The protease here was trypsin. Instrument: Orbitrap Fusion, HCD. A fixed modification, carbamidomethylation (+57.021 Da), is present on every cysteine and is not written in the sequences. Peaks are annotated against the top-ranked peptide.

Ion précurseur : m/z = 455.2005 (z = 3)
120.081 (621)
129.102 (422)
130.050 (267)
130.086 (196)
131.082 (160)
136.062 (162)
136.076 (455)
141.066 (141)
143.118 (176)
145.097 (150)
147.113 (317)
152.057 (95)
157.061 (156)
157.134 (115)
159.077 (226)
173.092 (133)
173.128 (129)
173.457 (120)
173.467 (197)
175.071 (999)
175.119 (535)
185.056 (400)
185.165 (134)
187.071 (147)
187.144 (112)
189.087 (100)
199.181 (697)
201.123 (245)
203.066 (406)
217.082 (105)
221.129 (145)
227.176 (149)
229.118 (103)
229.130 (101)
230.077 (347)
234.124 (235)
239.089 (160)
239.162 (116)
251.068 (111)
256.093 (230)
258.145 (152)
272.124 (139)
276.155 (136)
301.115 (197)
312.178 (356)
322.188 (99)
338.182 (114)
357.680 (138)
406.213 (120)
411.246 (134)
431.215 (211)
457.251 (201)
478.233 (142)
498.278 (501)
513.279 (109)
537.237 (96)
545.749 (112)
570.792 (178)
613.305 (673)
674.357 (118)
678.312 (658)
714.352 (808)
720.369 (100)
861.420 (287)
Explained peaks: {"175.119": "y1 +R", "312.178": "y2 +H", "411.246": "y3 +V", "498.278": "y4 +S", "613.305": "y5 +D", "714.352": "y6 +T", "357.680": "y6++", "861.420": "y7 +F", "431.215": "y7++", "545.749": "y9++ +DN", "203.066": "b2 +DS", "537.237": "y9-NH3++", "185.056": "b2-H2O", "256.093": "b3-H2O", "175.071": "a2", "131.082": "internal SA-CO", "141.066": "internal SA-H2O", "159.077": "internal SA", "187.071": "internal AD", "189.087": "internal TD-CO", "217.082": "internal TD", "230.077": "internal DN", "301.115": "internal ADN", "120.081": "immonium F"}
Candidates:
  DSADNFTDSVHR, secure, 99%
Modified residues: none | Formula: C55H82N18O23 | Mass error: -0.3 ppm | Explained intensity: 51% | Backbone bonds with an ion: 9 of 11 | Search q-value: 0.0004 | Observed mass: 1362.580 Da | Order not shown by the fragments: D1-S2, D4-N5